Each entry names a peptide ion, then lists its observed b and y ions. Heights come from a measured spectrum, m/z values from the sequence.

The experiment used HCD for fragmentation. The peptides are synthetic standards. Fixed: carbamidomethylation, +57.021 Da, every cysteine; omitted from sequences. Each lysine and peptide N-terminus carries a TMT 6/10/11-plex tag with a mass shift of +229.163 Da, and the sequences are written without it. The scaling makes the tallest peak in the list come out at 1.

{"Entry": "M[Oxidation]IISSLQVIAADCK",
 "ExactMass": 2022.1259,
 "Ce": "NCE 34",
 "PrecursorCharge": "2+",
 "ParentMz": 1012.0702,
 "moz": [376.276, 377.206, 490.290, 536.306, 603.374, 651.333, 690.406, 722.370, 777.438, 793.408, 890.522, 906.492, 1005.560, 1018.580, 1117.649, 1133.619, 1230.733, 1246.703, 1301.770, 1333.735, 1420.767, 1487.834, 1533.851, 1646.935],
 "intensity": [0.31, 0.26, 0.24, 1.00, 0.21, 0.21, 0.09, 0.27, 0.11, 0.47, 0.09, 0.35, 0.24, 0.15, 0.11, 0.19, 0.06, 0.09, 0.04, 0.10, 0.18, 0.03, 0.07, 0.03],
 "label": ["y1", "b1", "b2", "y2", "b3", "y3", "b4", "y4", "b5", "y5", "b6", "y6", "y7", "b7", "b8", "y8", "b9", "y9", "b10", "y10", "y11", "b12", "y12", "y13"]}

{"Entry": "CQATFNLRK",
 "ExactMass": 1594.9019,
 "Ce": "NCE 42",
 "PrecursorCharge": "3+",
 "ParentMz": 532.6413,
 "moz": [323.234, 376.276, 390.201, 504.314, 518.259, 532.377, 539.832, 589.297, 603.861, 690.344, 837.413, 951.456],
 "intensity": [0.01, 0.25, 0.04, 0.02, 0.05, 1.00, 0.01, 0.06, 0.03, 0.05, 0.02, 0.02],
 "label": ["y3 2+", "y1", "b1", "y6 2+", "b2", "y2", "y7 2+", "b3", "y8 2+", "b4", "b5", "b6"]}

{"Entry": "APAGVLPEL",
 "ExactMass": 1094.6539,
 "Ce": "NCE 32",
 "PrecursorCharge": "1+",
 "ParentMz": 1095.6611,
 "moz": [301.207, 358.197, 398.260, 469.297, 471.281, 526.319, 625.387, 738.471, 795.461, 835.524, 964.567],
 "intensity": [0.43, 0.17, 0.04, 0.13, 0.08, 0.32, 1.00, 0.92, 0.11, 0.01, 0.07],
 "label": ["b1", "y3", "b2", "b3", "y4", "b4", "b5", "b6", "y8", "b7", "b8"]}

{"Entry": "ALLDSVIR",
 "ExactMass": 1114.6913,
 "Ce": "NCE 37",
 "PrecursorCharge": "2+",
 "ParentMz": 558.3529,
 "moz": [175.119, 288.203, 301.207, 387.271, 414.291, 474.303, 527.375, 589.330, 642.402, 702.414, 729.434, 815.499, 828.503, 941.587],
 "intensity": [0.72, 0.05, 0.25, 0.02, 0.20, 1.00, 0.14, 0.08, 0.79, 0.11, 0.56, 0.19, 0.40, 0.18],
 "label": ["y1", "y2", "b1", "y3", "b2", "y4", "b3", "y5", "b4", "y6", "b5", "y7", "b6", "b7"]}

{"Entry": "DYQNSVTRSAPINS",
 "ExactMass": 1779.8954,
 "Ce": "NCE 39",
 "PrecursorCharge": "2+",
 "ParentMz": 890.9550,
 "moz": [106.050, 220.093, 345.197, 430.230, 501.267, 508.260, 588.299, 597.309, 636.319, 637.328, 640.825, 676.344, 724.870, 744.400, 750.362, 781.412, 837.394, 845.448, 936.462, 944.516, 1031.548, 1037.510, 1145.591, 1273.650, 1280.643, 1351.680, 1436.713],
 "intensity": [0.01, 0.13, 1.00, 0.21, 0.03, 0.22, 0.03, 0.15, 0.25, 0.06, 0.09, 0.09, 0.09, 0.04, 0.22, 0.06, 0.27, 0.08, 0.18, 0.06, 0.08, 0.09, 0.07, 0.06, 0.02, 0.02, 0.23],
 "label": ["y1", "y2", "b1", "y4", "y5", "b2", "y6", "b8 2+", "b3", "y12 2+", "b9 2+", "b10 2+", "b11 2+", "y7", "b4", "b12 2+", "b5", "y8", "b6", "y9", "y10", "b7", "y11", "y12", "b9", "b10", "y13"]}

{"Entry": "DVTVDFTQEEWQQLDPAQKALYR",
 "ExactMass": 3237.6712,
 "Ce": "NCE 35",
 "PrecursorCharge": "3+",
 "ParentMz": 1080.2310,
 "moz": [175.119, 338.182, 345.197, 440.284, 444.266, 451.266, 522.303, 545.313, 588.359, 644.382, 645.872, 702.414, 759.409, 766.443, 830.473, 879.561, 906.477, 923.512, 988.034, 1007.525, 1052.555, 1078.657, 1135.583, 1175.710, 1240.642, 1264.626, 1290.737, 1298.156, 1393.668, 1403.821, 1531.879, 1579.748, 1659.938, 1707.806],
 "intensity": [0.07, 0.03, 0.12, 0.01, 0.08, 0.02, 0.04, 0.11, 1.00, 0.11, 0.03, 0.02, 0.31, 0.02, 0.02, 0.02, 0.15, 0.05, 0.02, 0.10, 0.04, 0.01, 0.07, 0.42, 0.03, 0.08, 0.10, 0.02, 0.14, 0.05, 0.04, 0.02, 0.02, 0.01],
 "label": ["y1", "y2", "b1", "y5 2+", "b2", "y3", "y4", "b3", "y8 2+", "b4", "y9 2+", "y10 2+", "b5", "y11 2+", "y12 2+", "y5", "b6", "y13 2+", "y14 2+", "b7", "y15 2+", "y7", "b8", "y8", "y18 2+", "b9", "y9", "y19 2+", "b10", "y10", "y11", "b11", "y12", "b12"]}